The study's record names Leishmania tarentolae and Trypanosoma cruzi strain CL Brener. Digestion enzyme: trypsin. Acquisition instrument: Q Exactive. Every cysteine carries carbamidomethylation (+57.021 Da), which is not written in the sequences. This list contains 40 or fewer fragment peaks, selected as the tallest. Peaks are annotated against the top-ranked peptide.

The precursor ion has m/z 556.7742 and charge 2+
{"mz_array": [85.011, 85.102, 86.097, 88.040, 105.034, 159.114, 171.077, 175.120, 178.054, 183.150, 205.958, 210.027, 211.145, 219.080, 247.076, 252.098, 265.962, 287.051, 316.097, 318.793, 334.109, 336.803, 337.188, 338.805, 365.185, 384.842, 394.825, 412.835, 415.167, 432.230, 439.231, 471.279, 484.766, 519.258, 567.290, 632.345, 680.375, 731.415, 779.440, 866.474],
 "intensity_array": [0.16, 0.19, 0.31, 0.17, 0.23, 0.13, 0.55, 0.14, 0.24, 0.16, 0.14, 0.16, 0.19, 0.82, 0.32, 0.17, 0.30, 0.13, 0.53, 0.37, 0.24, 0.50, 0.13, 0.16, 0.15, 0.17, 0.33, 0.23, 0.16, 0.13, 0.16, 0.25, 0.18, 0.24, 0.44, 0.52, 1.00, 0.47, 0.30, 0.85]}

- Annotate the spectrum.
  y1 175.120
y3 439.231
y4 567.290
y5 680.375
y6 779.440
y7 866.474
b2 247.076
b3 334.109
b3-H2O 316.097
b4-H2O 415.167
a1 88.040
a2 219.080
imm. L/I 86.097

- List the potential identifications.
  DMSVIQTYR (99%)
Probable second peptide in the scan: NGPLVISGPMK, 2+, precursor 556.81. Ions: y4 432.230, y5 519.258, y6 632.345, y7 731.415